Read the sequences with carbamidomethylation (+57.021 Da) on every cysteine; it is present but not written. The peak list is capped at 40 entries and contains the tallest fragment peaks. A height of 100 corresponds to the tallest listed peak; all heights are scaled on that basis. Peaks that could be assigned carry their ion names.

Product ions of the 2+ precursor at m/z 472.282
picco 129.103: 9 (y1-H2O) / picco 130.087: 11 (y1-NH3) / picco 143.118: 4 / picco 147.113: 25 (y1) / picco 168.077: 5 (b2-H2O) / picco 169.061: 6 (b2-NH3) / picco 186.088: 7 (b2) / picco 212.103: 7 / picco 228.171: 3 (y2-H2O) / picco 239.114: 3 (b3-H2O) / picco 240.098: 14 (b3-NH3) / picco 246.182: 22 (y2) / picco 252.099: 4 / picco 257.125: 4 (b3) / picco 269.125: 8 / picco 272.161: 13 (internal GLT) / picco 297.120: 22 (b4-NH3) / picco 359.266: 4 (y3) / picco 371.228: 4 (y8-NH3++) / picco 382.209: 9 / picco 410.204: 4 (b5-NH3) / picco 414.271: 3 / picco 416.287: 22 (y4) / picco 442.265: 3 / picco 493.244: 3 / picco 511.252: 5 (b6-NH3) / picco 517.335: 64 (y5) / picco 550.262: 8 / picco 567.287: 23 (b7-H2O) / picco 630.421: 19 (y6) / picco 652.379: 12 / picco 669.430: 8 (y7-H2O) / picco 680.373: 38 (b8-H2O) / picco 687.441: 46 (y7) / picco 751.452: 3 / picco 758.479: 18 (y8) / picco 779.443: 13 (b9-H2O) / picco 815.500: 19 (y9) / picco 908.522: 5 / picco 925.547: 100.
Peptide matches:
- QGAGLTGLVK (secure, 99%)
Modifications: none
Elemental formula: C41H74N12O13
Monoisotopic mass: 942.5498 Da
Share of listed intensity explained: 72%
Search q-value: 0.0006
Precursor neutral mass: 942.549 Da
Residues whose order the peaks leave open: none

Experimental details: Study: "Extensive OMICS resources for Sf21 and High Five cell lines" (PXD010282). The study covers Spodoptera frugiperda and Trichoplusia ni. Experimental condition: strain: High Five; material: cells; extract: tryptic peptides, high pH reversed-phase prefractionated; method: MaxQuant Andromeda peak list, HCD FTMS. The digest was prepared with trypsin. Processing: isotope clusters collapsed and converted to charge 1; other peaks left as measured.